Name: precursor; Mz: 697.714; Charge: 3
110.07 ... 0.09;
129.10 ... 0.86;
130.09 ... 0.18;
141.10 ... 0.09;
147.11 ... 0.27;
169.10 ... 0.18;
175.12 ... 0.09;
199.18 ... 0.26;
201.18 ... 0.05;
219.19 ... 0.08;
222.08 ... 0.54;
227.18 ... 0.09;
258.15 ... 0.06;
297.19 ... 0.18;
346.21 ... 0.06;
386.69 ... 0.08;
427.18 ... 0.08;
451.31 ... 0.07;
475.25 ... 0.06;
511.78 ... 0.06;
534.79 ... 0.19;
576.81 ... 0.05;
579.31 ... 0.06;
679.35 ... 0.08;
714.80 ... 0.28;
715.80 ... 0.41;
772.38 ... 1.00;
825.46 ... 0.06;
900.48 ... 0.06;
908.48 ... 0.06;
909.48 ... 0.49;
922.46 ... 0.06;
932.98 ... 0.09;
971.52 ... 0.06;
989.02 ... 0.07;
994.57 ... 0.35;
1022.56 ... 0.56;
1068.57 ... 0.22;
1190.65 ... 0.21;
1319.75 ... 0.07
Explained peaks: y1 (147.11), y3 (346.21), y4 (475.25), y7 (772.38), y7^2+ (386.69), y8 (900.48), y9 (971.52), y10 (1068.57), y10^2+ (534.79), y18^2+ (989.02), b2 (227.18), b8 (909.48), b9 (1022.56), b9^2+ (511.78), b11 (1190.65), b17^2+ (908.48), y1-H2O (129.10), y1-NH3 (130.09), y2-NH3 (258.15), a2 (199.18), a9 (994.57), int PA-CO (141.10), int PA (169.10), int PAK (297.19), int PAEE (427.18)
Sequence: ILEDRPANLPAKPAEEAQK via the M+1 peak
Match probability: 90%
Close rivals: -
Chemical formula: C91H152N26O30; Monoisotopic mass: 2089.1168 Da; Matched intensity: 74%; Bonds covered: 11 of 18; Source protein: TBC1 domain family member 14 (TBC1D14, Q9P2M4); Precursor neutral mass: 2090.120 Da (M+1 peak)

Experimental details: Taxon: Homo sapiens. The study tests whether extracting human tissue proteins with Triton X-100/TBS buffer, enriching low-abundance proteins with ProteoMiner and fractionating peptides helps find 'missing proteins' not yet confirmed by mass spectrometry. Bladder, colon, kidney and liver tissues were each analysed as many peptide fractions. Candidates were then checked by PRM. The sample: material: kidney tissue; method: LC-MS/MS, Q Exactive HF. The spectra were recorded with HCD fragmentation.